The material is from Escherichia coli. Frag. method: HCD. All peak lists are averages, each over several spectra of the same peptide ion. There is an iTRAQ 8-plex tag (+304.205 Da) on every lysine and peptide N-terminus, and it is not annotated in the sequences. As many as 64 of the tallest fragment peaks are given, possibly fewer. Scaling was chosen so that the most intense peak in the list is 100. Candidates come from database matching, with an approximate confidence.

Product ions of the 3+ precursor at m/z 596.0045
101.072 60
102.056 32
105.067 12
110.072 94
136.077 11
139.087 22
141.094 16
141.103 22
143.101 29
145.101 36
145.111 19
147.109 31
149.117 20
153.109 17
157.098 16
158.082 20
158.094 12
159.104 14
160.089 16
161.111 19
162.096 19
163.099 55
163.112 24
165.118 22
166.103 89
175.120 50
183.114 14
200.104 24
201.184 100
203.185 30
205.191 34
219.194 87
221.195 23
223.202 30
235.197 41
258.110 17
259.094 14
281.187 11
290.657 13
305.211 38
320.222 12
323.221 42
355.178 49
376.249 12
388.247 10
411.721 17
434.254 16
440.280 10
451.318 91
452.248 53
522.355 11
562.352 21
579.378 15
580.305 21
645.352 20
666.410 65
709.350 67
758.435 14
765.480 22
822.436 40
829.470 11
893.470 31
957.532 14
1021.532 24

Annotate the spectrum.
451.318 (y1) | 579.378 (y2) | 666.410 (y3) | 765.480 (y4) | 452.248 (b1) | 580.305 (b2) | 709.350 (b3) | 822.436 (b4) | 893.470 (b5) | 1021.532 (b6) | 562.352 (y2-NH3) | 645.352 (b3-CH4SO) | 758.435 (b4-CH4SO) | 829.470 (b5-CH4SO) | 957.532 (b6-CH4SO) | 101.072 (imm. Q) | 102.056 (imm. E) | 305.211 (tag ion)

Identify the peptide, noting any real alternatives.
* M[Oxidation]QELAQVSQK [0.99]

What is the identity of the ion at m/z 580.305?
mz=580.305; ion=b2; description=the first 2 residues (MQ), charge 1+

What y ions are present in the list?
y1, y2, y3 and y4.